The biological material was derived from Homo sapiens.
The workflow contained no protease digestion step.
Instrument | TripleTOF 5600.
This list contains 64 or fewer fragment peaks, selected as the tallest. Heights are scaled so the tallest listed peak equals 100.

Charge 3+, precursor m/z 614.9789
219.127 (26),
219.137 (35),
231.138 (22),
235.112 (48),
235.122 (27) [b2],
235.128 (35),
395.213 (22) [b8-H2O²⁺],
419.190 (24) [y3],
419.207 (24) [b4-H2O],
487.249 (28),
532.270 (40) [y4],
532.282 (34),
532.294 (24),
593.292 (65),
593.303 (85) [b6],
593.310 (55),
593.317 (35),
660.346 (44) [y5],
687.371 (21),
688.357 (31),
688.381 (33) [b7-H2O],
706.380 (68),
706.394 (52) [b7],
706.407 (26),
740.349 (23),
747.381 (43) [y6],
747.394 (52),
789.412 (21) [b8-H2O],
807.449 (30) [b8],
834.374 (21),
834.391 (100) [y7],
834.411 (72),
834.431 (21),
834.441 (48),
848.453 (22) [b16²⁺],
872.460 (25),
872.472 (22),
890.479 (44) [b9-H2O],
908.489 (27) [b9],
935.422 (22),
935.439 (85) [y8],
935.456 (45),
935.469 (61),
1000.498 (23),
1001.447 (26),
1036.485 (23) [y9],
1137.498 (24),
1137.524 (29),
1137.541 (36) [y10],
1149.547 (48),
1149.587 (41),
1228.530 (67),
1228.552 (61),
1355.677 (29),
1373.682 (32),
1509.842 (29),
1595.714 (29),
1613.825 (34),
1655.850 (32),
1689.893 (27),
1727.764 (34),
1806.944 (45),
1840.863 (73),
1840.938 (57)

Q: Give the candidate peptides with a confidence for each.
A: HPTTGVITTTSSQLDRE
Probability correct: 99%
Other possibilities: none

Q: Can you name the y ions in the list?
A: y3, y4, y5, y6, y7, y8, y9 and y10.

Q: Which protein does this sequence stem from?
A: Desmocollin-2 (DSC2, Q02487), residues 298 to 314.